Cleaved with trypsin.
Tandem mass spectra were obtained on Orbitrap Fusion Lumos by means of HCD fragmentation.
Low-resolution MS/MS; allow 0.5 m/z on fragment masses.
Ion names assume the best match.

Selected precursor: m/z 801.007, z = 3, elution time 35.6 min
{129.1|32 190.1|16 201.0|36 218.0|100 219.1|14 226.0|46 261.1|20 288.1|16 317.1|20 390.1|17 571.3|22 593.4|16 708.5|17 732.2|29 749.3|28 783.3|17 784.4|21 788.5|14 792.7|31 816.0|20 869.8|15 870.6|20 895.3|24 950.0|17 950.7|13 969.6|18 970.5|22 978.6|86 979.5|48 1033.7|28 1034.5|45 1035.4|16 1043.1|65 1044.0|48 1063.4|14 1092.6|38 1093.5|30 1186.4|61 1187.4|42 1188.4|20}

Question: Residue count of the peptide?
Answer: 20 residues.

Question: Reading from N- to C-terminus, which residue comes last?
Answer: Residue: lysine (K).

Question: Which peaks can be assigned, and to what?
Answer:
y1-H2O 129.1
a2 190.1
b2 218.0
y2 261.1
b3 317.1
y3 390.1
y12^2+ 708.5
y6 732.2
y13^2+ 788.5
y14^2+ 869.8
y7 895.3
y15^2+ 950.0
y16^2+ 978.6
y17^2+ 1043.1
y18^2+ 1092.6
y10 1186.4
y10 iso1 1187.4

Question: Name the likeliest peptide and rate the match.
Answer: GC(cam)VEGC(cam)YC(cam)TKPGHYLNDENK - 99%

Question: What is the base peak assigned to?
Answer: That peak, m/z 218.0, is b2: the first 2 residues (GC), charge 1+.

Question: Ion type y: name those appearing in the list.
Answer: y2, y3, y6, y7, y10, y12, y13, y14, y15, y16, y17 and y18.

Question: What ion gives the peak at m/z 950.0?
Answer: m/z 950.0 is labelled y15^2+, which refers to the last 15 residues (CYCTKPGHYLNDENK), charge 2+.